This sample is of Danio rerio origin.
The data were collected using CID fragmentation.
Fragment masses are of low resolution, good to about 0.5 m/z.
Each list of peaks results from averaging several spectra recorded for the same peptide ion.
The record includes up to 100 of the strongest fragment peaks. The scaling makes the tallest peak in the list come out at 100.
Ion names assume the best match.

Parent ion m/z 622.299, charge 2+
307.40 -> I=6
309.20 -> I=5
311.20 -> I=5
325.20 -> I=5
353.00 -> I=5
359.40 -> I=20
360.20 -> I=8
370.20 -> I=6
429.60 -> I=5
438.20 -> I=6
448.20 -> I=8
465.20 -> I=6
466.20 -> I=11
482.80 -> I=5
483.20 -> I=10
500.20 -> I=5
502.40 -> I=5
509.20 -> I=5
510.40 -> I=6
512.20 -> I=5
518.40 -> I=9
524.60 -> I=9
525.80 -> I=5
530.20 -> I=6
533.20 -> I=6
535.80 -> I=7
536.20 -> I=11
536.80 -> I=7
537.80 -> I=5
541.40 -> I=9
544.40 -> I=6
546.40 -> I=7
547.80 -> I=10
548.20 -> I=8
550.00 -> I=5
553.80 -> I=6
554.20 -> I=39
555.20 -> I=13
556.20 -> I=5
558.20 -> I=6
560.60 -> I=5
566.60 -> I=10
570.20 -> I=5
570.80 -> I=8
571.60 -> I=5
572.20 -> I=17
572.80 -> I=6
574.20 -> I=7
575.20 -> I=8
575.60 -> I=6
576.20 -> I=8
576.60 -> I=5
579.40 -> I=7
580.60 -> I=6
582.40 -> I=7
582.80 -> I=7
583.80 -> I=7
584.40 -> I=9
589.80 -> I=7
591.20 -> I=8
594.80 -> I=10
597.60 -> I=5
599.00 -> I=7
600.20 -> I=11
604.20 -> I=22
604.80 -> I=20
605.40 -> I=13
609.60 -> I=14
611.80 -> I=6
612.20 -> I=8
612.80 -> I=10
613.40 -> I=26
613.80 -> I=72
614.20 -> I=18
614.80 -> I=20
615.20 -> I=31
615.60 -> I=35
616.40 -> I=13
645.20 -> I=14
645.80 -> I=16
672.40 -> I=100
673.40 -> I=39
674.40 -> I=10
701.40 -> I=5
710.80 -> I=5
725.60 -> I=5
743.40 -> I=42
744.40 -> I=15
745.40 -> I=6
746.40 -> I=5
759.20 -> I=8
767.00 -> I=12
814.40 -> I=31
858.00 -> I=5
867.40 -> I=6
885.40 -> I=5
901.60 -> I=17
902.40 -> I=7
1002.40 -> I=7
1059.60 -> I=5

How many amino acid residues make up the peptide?
Residue count: 13.

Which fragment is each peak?
y3 +PSR: 359.40
y5 +SE: 575.20
y6 +P: 672.40
y7 +A: 743.40
y8 +A: 814.40
y9 +S: 901.60
y11 +GT: 1059.60
b7: 572.20
b10 +PSE: 885.40
b4-H2O: 325.20
b6-H2O: 483.20
b7-H2O: 554.20
b10-H2O: 867.40
p-H2O++: 613.40
b7-H2O M+1: 555.20
y6 M+1: 673.40
y7 M+1: 744.40
y9 M+1: 902.40

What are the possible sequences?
{"SPGTSAAPSEPSR": 0.99}

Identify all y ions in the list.
y3, y5, y6, y7, y8, y9 and y11.

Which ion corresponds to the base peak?
mz=672.40; ion=y6; description=the last 6 residues (PSEPSR), charge 1+

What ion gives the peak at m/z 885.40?
m/z 885.40 is assigned as b10, that is, the first 10 residues (SPGTSAAPSE), charge 1+.

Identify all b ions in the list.
b7 and b10.